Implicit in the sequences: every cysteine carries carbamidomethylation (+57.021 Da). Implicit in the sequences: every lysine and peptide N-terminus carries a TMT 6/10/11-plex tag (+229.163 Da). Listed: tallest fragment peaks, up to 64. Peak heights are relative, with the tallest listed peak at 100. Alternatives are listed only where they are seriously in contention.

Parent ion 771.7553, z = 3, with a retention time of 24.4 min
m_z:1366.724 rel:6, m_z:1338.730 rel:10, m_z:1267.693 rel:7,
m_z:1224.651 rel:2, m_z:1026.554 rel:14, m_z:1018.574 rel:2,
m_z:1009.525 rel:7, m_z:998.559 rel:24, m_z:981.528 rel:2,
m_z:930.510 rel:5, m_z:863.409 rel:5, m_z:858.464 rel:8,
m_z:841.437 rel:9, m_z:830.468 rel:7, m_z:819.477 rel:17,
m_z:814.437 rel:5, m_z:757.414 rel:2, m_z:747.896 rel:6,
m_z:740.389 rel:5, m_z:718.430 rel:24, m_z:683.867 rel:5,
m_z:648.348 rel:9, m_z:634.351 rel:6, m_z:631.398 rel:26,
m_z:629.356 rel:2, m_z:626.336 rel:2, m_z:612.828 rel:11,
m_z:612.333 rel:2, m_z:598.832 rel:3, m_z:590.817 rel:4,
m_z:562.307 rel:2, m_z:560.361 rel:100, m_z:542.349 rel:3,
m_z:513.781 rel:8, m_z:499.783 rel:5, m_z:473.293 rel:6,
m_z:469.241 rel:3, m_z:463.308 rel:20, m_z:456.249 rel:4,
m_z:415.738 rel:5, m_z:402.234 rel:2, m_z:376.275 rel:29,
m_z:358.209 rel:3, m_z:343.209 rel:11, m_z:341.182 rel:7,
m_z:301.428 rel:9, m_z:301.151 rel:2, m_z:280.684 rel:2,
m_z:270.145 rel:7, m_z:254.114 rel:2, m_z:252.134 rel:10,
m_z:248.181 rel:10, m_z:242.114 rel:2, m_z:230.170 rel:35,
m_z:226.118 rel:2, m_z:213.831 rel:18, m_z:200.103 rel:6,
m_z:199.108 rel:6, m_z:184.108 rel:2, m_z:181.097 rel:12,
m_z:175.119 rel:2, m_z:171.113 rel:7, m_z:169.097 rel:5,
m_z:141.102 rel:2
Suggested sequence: ERNQTPAPTAAQTSAPSK (99%)
Mods: only the fixed ones
Chemical formula: C92[13C]8H167N27[15N]2O33
Mass error: -2.1 ppm
Explained intensity: 80%
Cleavages seen: 14 of 17
From protein: Disco-interacting protein 2 homolog B (Dip2b, Q3UH60)
Residues: 66-83
Assignments: y3 = 560.361 | tag ion = 230.170 | y1 = 376.275 | y4 = 631.398 | y5 = 718.430 | a7 = 998.559 | y2 = 463.308 | y6 = 819.477 | b7 = 1026.554 | TP-18 internal = 181.097 | b9^2 = 612.828 | TPA-18 internal = 252.134 | a11 = 1338.730 | b5-17 = 841.437 | b10^2 = 648.348 | b5 = 858.464 | b7^2 = 513.781 | TP-28 internal = 171.113 | b7-17 = 1009.525 | APTA internal = 341.182 | TPA internal = 270.145 | a5 = 830.468 | b11 = 1366.724 | TP internal = 199.108 | b12^2 = 747.896 | AQ internal = 200.103 | PA internal = 169.097 | y7-17 = 930.510 | b11^2 = 683.867 | b4-17 = 740.389 | PTAAQ internal = 469.241 | y3-18 = 542.349 | PA-28 internal = 141.102 | b3 = 629.356 | b4 = 757.414 | y3^2 = 280.684 | AQT internal = 301.151 | y8 = 1018.574 | b3-17 = 612.333 | b8^2 = 562.307 | b9 = 1224.651

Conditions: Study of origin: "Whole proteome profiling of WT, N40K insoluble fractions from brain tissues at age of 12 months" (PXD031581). This one is from Mus musculus. Sample conditions: run type: fraction series; material: hippocampus; time: 12 months of age; extract: RIPA-insoluble fraction (8 M urea, 2% SDS); tmt mix: wild type and N40K transgenic; fraction: 30. Enzyme: trypsin. Note that the data were acquired on Q Exactive HF with HCD fragmentation.